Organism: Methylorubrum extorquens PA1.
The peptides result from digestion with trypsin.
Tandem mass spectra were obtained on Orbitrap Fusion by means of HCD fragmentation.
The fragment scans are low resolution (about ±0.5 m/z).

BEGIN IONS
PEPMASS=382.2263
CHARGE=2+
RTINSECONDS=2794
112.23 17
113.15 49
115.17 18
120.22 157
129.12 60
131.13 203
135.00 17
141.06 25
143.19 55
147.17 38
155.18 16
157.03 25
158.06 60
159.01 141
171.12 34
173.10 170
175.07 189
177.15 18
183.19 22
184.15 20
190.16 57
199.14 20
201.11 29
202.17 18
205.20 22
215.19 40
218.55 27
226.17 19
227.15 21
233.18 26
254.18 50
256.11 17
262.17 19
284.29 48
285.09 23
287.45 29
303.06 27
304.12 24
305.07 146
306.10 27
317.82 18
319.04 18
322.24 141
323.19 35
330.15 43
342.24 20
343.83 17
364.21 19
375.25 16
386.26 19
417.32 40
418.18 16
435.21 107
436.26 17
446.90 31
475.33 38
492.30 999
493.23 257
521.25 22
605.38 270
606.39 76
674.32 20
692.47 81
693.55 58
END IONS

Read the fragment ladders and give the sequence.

With m/z 382.2263 and charge 2+, the precursor has a neutral mass of 762.438 Da.

From a start of water plus a proton (19.018), the y ions read from the C-terminal end:
y1 175.07: +156.05 = R
y2 322.24: +147.17 = F
y3 435.21: +112.97 = L/I
y4 492.30: +57.09 = G
y5 605.38: +113.08 = L/I
y6 692.47: +87.09 = S
Remainder from the last y ion to MH+: 70.98 = A

Peptide match ASIGIFR; calc. mass 762.439 Da. The steps do not tell L from I, so the letters chosen there are not shown by the ladders.

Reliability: 99%
Assignments: 175.07 y1, 322.24 y2, 435.21 y3, 492.30 y4, 605.38 y5, 692.47 y6, 159.01 b2, 157.03 y1-H2O, 158.06 y1-NH3, 305.07 y2-NH3, 417.32 y3-H2O, 475.33 y4-NH3, 674.32 y6-H2O, 141.06 b2-H2O, 254.18 b3-H2O, 131.13 a2, 120.22 imm(F), 436.26 y3 isotope, 493.23 y4 isotope, 606.39 y5 isotope